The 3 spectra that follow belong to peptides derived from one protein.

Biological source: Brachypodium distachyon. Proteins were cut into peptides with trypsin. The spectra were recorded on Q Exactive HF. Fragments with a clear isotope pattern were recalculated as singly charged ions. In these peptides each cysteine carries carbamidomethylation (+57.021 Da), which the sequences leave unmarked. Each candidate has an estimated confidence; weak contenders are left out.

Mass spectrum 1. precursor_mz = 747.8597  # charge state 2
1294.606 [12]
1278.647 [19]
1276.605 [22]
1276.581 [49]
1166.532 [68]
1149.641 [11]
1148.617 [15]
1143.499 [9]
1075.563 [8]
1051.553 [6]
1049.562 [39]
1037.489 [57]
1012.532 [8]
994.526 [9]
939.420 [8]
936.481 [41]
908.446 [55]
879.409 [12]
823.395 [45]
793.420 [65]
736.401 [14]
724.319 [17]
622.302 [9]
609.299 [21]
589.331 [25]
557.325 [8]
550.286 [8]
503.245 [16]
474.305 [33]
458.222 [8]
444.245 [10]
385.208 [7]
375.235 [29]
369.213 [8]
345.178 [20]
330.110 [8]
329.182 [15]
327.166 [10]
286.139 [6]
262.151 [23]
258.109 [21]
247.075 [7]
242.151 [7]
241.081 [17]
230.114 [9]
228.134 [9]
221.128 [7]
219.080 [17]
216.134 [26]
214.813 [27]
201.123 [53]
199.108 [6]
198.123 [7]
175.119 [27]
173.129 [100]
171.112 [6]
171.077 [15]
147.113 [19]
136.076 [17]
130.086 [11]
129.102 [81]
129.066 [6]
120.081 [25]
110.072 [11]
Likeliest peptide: SLQEEDGFDVLSR
Assignment confidence: confident, 99%
Could also be: none close
Annotated peaks:
173.129  a2
1166.532  y10
793.420  y7
1037.489  y9
908.446  y8
201.123  b2
1276.581  y11-H2O
474.305  y4
375.235  y3
175.119  y1
589.331  y5
120.081  immonium F
262.151  y2
258.109  int QE
329.182  b3
736.401  y6
230.114  int QE-CO
458.222  b4
242.151  int LQ

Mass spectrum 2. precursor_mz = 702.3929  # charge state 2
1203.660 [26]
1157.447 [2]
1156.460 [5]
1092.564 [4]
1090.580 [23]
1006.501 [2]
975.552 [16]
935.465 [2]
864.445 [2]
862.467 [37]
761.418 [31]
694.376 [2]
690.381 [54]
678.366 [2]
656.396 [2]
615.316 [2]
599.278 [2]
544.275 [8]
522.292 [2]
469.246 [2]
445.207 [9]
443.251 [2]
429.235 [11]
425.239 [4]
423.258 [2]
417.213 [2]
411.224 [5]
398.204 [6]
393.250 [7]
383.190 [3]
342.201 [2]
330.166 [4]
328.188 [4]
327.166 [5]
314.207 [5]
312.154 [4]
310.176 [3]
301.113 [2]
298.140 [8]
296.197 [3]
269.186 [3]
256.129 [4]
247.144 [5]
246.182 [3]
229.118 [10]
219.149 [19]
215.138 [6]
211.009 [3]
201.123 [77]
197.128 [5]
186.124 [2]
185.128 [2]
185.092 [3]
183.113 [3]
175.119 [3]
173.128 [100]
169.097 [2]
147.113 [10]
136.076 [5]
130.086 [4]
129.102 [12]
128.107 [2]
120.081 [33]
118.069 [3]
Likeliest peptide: TVLDLTAPAEFVK
Assignment confidence: confident, 99%
Could also be: none close
Annotated peaks:
173.128  a2
201.123  b2
690.381  y6
862.467  y8
120.081  immonium F
761.418  y7
1203.660  y11
1090.580  y10
219.149  int FV-CO
975.552  y9
129.102  y1-H2O
429.235  b4
229.118  int LD
147.113  y1
445.207  int PAEF
298.140  int PAE
544.275  int PAEFV
393.250  y3
215.138  int LT
314.207  b3
411.224  b4-H2O
247.144  int FV
197.128  int LT-H2O
328.188  int VLD
312.154  int DLT-H2O
130.086  y1-NH3
330.166  int DLT
183.113  b2-H2O
246.182  y2
296.197  b3-H2O
169.097  int AP
342.201  int LDL
522.292  y4
443.251  int LDLT

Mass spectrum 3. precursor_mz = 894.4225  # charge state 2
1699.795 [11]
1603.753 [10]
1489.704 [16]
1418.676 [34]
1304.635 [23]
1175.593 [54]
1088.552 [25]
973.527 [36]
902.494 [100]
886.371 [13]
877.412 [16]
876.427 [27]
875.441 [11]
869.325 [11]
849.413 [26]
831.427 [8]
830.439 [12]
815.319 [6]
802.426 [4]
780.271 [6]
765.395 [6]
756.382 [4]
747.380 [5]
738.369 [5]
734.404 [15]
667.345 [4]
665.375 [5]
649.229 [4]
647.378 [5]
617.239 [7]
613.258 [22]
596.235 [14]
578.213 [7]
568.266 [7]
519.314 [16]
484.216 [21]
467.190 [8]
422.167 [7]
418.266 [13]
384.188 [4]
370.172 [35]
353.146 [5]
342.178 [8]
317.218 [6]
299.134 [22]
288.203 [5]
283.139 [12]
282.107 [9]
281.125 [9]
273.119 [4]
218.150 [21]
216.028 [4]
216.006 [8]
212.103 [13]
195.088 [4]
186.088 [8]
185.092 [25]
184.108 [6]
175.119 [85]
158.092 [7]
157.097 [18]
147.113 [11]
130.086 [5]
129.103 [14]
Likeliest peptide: SPNANESDAPASQTTVAK
Assignment confidence: confident, 99%
Could also be: none close
Annotated peaks:
902.494  y9
1175.593  y12
973.527  y10
370.172  b4
1418.676  y14
185.092  b2
1088.552  y11
1304.635  y13
299.134  b3
613.258  b6
218.150  y2
484.216  b5
157.097  a2
519.314  y5
1489.704  y15
734.404  y7
596.235  b6-NH3
129.103  y1-H2O
418.266  y4
212.103  int PN
283.139  int PNA
869.325  b9-NH3
147.113  y1
1603.753  y16
281.125  b3-H2O
282.107  b3-NH3
467.190  b5-NH3
186.088  int NA
342.178  a4
158.092  int NA-CO
317.218  y3
184.108  int PN-CO
815.319  b8
353.146  b4-NH3
130.086  y1-NH3
647.378  y6
384.188  int PASQ

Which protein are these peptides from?
alpha-glucan, water dikinase (LOC100827121, I1GYJ5).

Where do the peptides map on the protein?
SPNANESDAPASQTTVAK (265-282), SLQEEDGFDVLSR (400-412), TVLDLTAPAEFVK (1216-1228).

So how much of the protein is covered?
A total of 44 of 1455 residues (3%).